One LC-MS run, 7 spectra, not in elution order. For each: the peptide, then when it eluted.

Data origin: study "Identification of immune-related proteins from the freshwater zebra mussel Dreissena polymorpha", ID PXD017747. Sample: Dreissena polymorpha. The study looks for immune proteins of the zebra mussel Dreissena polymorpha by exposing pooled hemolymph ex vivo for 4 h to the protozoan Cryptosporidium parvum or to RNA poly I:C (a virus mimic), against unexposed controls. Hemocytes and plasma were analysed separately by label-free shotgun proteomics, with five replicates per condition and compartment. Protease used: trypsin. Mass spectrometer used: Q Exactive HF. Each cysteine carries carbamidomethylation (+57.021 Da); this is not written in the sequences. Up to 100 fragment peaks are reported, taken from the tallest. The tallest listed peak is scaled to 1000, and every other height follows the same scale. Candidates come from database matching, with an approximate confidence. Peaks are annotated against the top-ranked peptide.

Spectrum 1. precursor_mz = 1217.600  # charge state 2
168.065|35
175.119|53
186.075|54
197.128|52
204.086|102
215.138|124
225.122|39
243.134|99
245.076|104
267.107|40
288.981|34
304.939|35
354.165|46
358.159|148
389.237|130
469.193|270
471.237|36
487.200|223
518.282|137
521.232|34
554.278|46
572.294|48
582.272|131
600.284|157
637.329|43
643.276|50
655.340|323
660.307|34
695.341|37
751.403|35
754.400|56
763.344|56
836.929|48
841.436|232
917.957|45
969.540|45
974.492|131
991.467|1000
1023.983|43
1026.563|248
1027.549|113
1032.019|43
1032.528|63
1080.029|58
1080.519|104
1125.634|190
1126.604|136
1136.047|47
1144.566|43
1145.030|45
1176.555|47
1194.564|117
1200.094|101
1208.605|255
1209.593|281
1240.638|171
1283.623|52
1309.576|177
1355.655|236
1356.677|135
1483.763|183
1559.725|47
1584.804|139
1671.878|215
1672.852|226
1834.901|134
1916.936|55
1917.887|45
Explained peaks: 215.14 = a2, 225.12 = b2-H2O, 243.13 = b2, 245.08 = internal ED, 267.11 = internal HE, 354.17 = b3-H2O, 358.16 = internal LED, 389.24 = y3, 469.19 = b4-H2O, 487.20 = b4, 518.28 = y4, 572.29 = a5, 582.27 = b5-H2O, 600.28 = b5, 637.33 = y5-H2O, 655.34 = y5, 754.40 = y6, 763.34 = b6, 841.44 = y7, 917.96 = y16(2+), 969.54 = y8, 974.49 = y17(2+), 1026.56 = y9, 1032.02 = y18(2+), 1032.53 = y18(2+)+i, 1080.03 = b19(2+), 1125.63 = y10, 1136.05 = b20-NH3(2+), 1144.57 = b20(2+), 1176.56 = b10-H2O, 1194.56 = b10, 1208.61 = prec-H2O(2+), 1240.64 = y11, 1309.58 = b11, 1355.66 = y12, 1483.76 = y13, 1584.80 = y14, 1671.88 = y15, 1834.90 = y16, 1916.94 = b17
Best match: ELEDLYSTKDDVGKSVHELEK, 0.99
RT: 50.9 min

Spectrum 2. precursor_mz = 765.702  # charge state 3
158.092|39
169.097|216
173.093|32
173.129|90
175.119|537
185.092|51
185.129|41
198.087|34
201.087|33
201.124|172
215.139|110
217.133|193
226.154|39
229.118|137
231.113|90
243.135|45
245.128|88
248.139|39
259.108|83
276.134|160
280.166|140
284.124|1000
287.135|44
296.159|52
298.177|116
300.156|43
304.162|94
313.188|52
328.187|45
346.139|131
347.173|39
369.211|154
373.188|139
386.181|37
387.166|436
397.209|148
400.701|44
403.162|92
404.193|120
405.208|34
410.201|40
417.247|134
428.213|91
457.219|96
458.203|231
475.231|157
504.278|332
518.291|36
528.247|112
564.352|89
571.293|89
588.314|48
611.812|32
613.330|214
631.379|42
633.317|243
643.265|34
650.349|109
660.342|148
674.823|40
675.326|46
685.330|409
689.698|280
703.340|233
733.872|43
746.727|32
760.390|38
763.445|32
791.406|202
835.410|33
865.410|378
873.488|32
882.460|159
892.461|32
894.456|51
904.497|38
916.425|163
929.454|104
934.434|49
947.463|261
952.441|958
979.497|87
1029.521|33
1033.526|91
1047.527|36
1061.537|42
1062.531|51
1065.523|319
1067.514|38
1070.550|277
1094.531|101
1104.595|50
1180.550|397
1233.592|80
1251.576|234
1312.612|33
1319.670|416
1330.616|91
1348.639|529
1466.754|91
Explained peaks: 158.09 = y1-NH3, 169.10 = internal PA, 173.13 = internal LS-CO, 175.12 = y1, 185.13 = internal AL, 201.12 = internal LS, 215.14 = internal LE-CO, 217.13 = internal PF-CO, 229.12 = internal LD, 243.14 = internal LE, 245.13 = internal PF, 248.14 = a2, 259.11 = b2-NH3, 276.13 = b2, 284.12 = internal PAD, 287.14 = y2-NH3, 300.16 = internal ALD, 304.16 = y2, 313.19 = internal QAL, 347.17 = internal FQA, 386.18 = b3-H2O, 387.17 = b3-NH3, 397.21 = internal ALDP, 404.19 = b3, 417.25 = y3, 428.21 = internal QALD, 457.22 = b4-H2O, 458.20 = b4-NH3, 475.23 = b4, 504.28 = y4, 528.25 = internal PFPAD, 571.29 = b5-NH3, 588.31 = b5, 633.32 = y5, 674.82 = y12(2+), 675.33 = y12(2+)+i, 685.33 = b6-H2O, 703.34 = b6, 865.41 = y7, 929.45 = b8-H2O, 934.43 = y8-H2O, 947.46 = b8, 952.44 = y8, 1065.52 = y9, 1180.55 = y10, 1233.59 = y11-H2O, 1251.58 = y11, 1348.64 = y12
Best match: QFQALDPFPADLSTMESLER, 0.99
RT: 83.4 min

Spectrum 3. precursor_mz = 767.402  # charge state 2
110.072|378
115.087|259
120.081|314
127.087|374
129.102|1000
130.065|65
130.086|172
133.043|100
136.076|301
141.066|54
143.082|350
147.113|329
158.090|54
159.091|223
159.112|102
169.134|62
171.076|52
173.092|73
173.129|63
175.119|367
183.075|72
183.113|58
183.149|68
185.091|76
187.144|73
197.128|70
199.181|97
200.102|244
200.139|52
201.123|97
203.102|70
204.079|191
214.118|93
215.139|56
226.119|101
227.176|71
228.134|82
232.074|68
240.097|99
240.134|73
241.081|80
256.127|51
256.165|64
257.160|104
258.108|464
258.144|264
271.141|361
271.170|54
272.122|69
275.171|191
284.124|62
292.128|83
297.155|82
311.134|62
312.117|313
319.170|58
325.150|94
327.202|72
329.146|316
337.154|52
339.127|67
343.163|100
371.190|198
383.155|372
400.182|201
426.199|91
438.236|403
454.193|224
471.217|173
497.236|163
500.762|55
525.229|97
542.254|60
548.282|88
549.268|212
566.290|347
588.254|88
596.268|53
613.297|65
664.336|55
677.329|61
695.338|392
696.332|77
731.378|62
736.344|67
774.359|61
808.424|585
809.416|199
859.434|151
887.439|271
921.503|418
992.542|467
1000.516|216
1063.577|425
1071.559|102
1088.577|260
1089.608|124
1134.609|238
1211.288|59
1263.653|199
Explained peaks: 115.09 = a2, 129.10 = y1-H2O, 130.09 = y1-NH3, 136.08 = imm. Y, 143.08 = b2, 147.11 = y1, 199.18 = internal II-CO, 200.10 = internal AQ, 214.12 = internal AAA, 227.18 = internal II, 240.10 = internal QE-H2O, 256.17 = internal AAI, 257.16 = y2-H2O, 258.11 = internal QE, 258.14 = y2-NH3, 271.14 = b3, 272.12 = internal EAA, 275.17 = y2, 292.13 = internal QY, 311.13 = internal AQE-H2O, 327.20 = internal AAAI, 329.15 = internal AQE, 343.16 = internal EAAA, 371.19 = internal IEQ, 383.16 = b4-NH3, 400.18 = b4, 438.24 = y3, 454.19 = b5-NH3, 471.22 = b5, 525.23 = b6-NH3, 542.25 = b6, 548.28 = y4-H2O, 549.27 = y4-NH3, 566.29 = y4, 596.27 = b7-NH3, 613.30 = b7, 677.33 = y5-H2O, 695.34 = y5, 808.42 = y6, 921.50 = y7, 992.54 = y8, 1063.58 = y9, 1134.61 = y10, 1263.65 = y11
Best match: AAQEAAAIIEQYQK, 0.99
RT: 55.6 min

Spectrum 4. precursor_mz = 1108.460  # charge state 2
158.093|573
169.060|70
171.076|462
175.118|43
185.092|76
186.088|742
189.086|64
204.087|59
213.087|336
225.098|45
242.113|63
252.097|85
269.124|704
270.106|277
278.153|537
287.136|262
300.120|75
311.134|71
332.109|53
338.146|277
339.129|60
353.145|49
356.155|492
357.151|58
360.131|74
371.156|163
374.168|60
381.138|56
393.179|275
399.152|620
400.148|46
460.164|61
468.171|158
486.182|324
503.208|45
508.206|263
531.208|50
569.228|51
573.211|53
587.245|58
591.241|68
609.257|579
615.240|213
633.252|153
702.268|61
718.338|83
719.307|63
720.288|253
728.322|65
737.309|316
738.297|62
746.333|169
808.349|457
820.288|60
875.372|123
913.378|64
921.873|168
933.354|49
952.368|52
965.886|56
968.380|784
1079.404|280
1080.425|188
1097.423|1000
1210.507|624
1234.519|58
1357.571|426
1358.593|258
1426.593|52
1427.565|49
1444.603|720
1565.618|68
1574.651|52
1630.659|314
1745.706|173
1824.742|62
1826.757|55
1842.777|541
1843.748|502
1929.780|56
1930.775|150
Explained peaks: 158.09 = a2, 169.06 = b2-NH3, 171.08 = internal TS-H2O, 185.09 = internal SP, 186.09 = b2, 189.09 = internal TS, 213.09 = internal PD, 269.12 = b3-H2O, 270.11 = b3-NH3, 278.15 = y2, 287.14 = b3, 300.12 = internal SPD, 332.11 = internal TDD, 356.16 = b4-H2O, 360.13 = internal CAQ, 374.17 = b4, 393.18 = y3, 399.15 = internal PDGE, 460.16 = internal QTDD, 486.18 = internal PDGES, 508.21 = y4, 569.23 = b6-NH3, 591.24 = y5-H2O, 609.26 = y5, 633.25 = internal PDGESF, 719.31 = y6-H2O, 720.29 = y6-NH3, 737.31 = y6, 808.35 = y7, 913.38 = y16-NH3(2+), 921.87 = y16(2+), 968.38 = y8, 1079.40 = y9-H2O, 1097.42 = y9, 1210.51 = y10, 1357.57 = y11, 1426.59 = y12-H2O, 1427.57 = y12-NH3, 1444.60 = y12, 1630.66 = y14, 1745.71 = y15, 1824.74 = y16-H2O, 1842.78 = y16, 1929.78 = y17
Best match: NATSPDGESFIECAQTDDMK, 0.99
RT: 57.4 min

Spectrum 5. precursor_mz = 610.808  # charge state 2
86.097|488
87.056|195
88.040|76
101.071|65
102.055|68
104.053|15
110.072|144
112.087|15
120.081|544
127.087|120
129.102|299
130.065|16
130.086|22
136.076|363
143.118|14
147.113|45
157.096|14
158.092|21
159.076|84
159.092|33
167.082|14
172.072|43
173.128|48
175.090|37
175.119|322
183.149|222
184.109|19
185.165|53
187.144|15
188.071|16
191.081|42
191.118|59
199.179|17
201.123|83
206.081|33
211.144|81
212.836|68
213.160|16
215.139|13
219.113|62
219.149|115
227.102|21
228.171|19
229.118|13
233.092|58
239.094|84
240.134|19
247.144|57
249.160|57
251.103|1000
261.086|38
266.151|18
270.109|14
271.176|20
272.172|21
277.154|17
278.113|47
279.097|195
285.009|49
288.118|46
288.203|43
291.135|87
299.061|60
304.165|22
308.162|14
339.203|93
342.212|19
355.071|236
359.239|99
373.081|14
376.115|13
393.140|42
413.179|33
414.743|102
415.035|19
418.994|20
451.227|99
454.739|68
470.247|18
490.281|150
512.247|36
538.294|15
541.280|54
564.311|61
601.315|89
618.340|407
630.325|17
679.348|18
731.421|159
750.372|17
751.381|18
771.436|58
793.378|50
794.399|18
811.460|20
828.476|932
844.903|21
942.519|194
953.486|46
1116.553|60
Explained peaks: 86.10 = imm. L/I, 87.06 = imm. N, 88.04 = a1, 101.07 = imm. Q, 104.05 = imm. M, 112.09 = imm. R-NH3, 136.08 = imm. Y, 158.09 = y1-NH3, 175.12 = y1, 183.15 = internal PI-CO, 211.14 = internal PI, 251.10 = a2, 261.09 = b2-H2O, 271.18 = y2-NH3, 278.11 = internal YN, 279.10 = b2, 288.20 = y2, 339.20 = internal PIQ, 342.21 = y3-NH3, 359.24 = y3, 376.12 = b3-NH3, 393.14 = b3, 414.74 = y7(2+), 470.25 = internal PIQM, 490.28 = y4, 541.28 = internal PIQMA, 601.32 = y5-NH3, 618.34 = y5, 731.42 = y6, 828.48 = y7, 942.52 = y8
Best match: DYNPIQMAIR, 0.99
RT: 68.4 min

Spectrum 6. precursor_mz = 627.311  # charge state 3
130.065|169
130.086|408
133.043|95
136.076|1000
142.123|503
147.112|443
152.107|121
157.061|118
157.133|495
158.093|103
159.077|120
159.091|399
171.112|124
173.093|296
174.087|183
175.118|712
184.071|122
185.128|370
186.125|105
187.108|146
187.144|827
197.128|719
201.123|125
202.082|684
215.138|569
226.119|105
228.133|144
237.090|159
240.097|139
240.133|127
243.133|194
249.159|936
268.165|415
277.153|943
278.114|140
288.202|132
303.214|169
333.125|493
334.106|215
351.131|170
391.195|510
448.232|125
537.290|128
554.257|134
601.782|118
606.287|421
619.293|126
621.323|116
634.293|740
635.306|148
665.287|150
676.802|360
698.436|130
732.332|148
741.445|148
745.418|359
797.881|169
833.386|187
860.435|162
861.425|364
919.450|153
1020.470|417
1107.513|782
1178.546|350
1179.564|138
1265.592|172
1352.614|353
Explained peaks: 130.09 = y1-NH3, 133.04 = imm. C(cam), 147.11 = y1, 187.14 = a2, 197.13 = b2-H2O, 215.14 = b2, 268.17 = b3-H2O, 554.26 = y9(2+), 676.80 = y12(2+), 732.33 = y13-H2O(2+), 745.42 = y6, 797.88 = y14(2+), 833.39 = y15(2+), 860.44 = b9, 1020.47 = b10, 1107.51 = y9, 1178.55 = y10, 1265.59 = y11, 1352.61 = y12
Best match: LTALESSASCDAEIREK, 0.90
RT: 38.0 min

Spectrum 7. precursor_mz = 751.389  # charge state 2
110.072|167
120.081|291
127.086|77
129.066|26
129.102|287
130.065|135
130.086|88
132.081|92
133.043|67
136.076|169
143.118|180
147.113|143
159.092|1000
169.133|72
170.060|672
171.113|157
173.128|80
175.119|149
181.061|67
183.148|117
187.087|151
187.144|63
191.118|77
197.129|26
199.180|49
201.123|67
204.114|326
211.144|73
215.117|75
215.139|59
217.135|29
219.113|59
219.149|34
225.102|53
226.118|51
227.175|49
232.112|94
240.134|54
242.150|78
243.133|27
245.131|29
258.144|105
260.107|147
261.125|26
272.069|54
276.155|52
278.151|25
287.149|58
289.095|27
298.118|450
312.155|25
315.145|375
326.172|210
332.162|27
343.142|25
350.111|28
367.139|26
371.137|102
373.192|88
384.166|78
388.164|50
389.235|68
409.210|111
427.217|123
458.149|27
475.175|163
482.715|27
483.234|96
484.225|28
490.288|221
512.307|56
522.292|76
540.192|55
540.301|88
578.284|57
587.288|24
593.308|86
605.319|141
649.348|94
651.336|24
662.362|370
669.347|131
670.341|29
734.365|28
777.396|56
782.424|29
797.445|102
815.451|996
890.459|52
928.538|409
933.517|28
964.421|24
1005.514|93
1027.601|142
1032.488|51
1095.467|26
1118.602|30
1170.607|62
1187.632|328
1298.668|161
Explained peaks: 129.10 = y1-H2O, 130.09 = y1-NH3, 133.04 = imm. C(cam), 147.11 = y1, 159.09 = imm. W, 183.15 = internal LP-CO, 187.14 = internal TL-CO, 197.13 = internal TL-H2O, 211.14 = internal LP, 215.14 = internal TL, 232.11 = internal CV-CO, 243.13 = internal LE, 258.14 = y2-H2O, 260.11 = internal CV, 276.16 = y2, 287.15 = a2, 289.10 = internal QC, 298.12 = b2-NH3, 315.15 = b2, 326.17 = internal PLD, 373.19 = internal CVL, 388.16 = internal QCV, 389.24 = y3, 427.22 = internal PLDT, 458.15 = b3-NH3, 475.18 = b3, 490.29 = y4, 540.30 = internal PLDTL, 605.32 = y5, 649.35 = y11-H2O(2+), 669.35 = internal PLDTLE, 797.45 = y7-H2O, 815.45 = y7, 928.54 = y8, 1027.60 = y9, 1170.61 = y10-NH3, 1187.63 = y10, 1298.67 = y11-NH3
Best match: WQCVLPLDTLEK, 0.99
RT: 75.8 min